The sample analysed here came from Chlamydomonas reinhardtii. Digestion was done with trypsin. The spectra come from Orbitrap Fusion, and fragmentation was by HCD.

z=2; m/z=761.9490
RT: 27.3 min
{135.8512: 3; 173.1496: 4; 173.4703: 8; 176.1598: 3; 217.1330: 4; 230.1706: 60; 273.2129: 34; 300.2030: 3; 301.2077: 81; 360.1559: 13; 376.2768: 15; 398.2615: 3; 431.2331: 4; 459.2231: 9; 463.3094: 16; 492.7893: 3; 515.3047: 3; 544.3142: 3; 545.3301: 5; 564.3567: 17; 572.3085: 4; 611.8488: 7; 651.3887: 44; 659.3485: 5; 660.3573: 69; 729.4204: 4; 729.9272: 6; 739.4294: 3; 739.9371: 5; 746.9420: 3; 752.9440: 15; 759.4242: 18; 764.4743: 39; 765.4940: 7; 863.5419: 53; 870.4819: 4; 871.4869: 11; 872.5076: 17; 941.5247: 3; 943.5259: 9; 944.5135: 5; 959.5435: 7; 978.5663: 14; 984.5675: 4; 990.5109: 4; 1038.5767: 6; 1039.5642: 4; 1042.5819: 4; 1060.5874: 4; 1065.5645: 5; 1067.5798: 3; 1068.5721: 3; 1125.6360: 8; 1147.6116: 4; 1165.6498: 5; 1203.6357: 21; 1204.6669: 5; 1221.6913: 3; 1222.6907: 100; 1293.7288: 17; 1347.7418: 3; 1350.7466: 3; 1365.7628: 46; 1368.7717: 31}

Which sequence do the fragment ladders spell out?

With a charge of 2+, the precursor at m/z 761.9490 amounts to 1521.883 Da as a neutral molecule.

Reading the y ions from the C-terminus, with water plus a proton (19.018) as the start:
y1 376.2768: +357.2590 = K(+229.16)
y2 463.3094: +87.0326 = S
y3 564.3567: +101.0473 = T
y4 651.3887: +87.0320 = S
y5 764.4743: +113.0856 = L/I
y6 863.5419: +99.0676 = V
y7 978.5663: +115.0244 = D
y8 1125.6360: +147.0697 = F
y9 1222.6907: +97.0547 = P
Last y ion to whole peptide (MH+): 300.20 = A with the terminal +229.16

For the b series, read from the N-terminus and start from a proton (1.007):
b1 301.2077: +300.2004 = A with the terminal +229.16
b2 398.2615: +97.0538 = P
b3 545.3301: +147.0686 = F
b4 660.3573: +115.0272 = D
b5 759.4242: +99.0669 = V
b6 872.5076: +113.0834 = L/I
b7 959.5435: +87.0359 = S
b8 1060.5874: +101.0439 = T
b9 1147.6116: +87.0242 = S
MH+ - H2O - last b ion: 357.27 = K(+229.16)

The match is the peptide [TMT6plex]-APFDVLSTSK[TMT6plex]. Its calculated mass is 1521.881 Da. Caveat: nothing in these steps tells L from I.

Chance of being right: 0.99
Annotated peaks: y9 at 1222.6907; b1 at 301.2077; b4 at 660.3573; intact tag at 230.1706; y6 at 863.5419; y4 at 651.3887; y5 at 764.4743; a1 at 273.2129; b5 at 759.4242; b6 at 872.5076; y3 at 564.3567; y2 at 463.3094; y1 at 376.2768; p-H2O++ at 752.9440; y7 at 978.5663; internal PFD at 360.1559; internal PFDV at 459.2231; y8 at 1125.6360; b7 at 959.5435; y9++ at 611.8488; b3 at 545.3301; b9 at 1147.6116; b8 at 1060.5874; internal PFDVL at 572.3085; b8-H2O at 1042.5819; b7-H2O at 941.5247; b2 at 398.2615